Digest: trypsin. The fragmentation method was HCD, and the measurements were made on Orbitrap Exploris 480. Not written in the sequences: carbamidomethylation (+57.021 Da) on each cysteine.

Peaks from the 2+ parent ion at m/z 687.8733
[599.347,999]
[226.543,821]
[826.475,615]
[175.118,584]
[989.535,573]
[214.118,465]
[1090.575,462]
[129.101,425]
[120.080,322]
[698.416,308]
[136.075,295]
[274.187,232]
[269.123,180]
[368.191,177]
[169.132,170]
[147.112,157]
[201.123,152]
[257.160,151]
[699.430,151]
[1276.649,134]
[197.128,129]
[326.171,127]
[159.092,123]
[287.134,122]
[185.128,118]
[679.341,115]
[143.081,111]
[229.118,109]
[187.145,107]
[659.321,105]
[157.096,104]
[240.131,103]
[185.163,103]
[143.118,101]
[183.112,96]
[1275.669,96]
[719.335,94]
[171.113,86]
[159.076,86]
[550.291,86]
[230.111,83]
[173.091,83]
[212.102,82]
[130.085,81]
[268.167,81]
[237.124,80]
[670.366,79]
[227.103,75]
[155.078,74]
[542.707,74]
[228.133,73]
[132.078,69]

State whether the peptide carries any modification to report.
Negative.

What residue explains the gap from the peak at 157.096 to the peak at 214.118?
Gap 57.022: glycine (G), residue mass 57.021.

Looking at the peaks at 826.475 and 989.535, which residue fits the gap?
The match is tyrosine (Y): gap 163.060, residue mass 163.063.

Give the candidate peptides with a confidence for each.
VGGATYQVPVEVR
P(correct): 99%
Not ruled out: -

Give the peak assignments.
129.10 -> a2, 136.08 -> imm(Y), 157.10 -> b2, 169.13 -> int. VP-CO, 173.09 -> int. AT, 175.12 -> y1, 197.13 -> int. VP, 201.12 -> int. VE-CO, 212.10 -> int. GAT-H2O, 214.12 -> b3, 228.13 -> int. QV, 229.12 -> int. VE, 230.11 -> int. GAT, 257.16 -> y2-NH3, 274.19 -> y2, 287.13 -> int. GGAT, 326.17 -> int. PVE, 368.19 -> b5-H2O, 599.35 -> y5, 698.42 -> y6, 826.48 -> y7, 989.54 -> y8, 1090.58 -> y9, 1275.67 -> y12

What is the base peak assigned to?
It is y5 at m/z 599.347: the last 5 residues (PVEVR), charge 1+.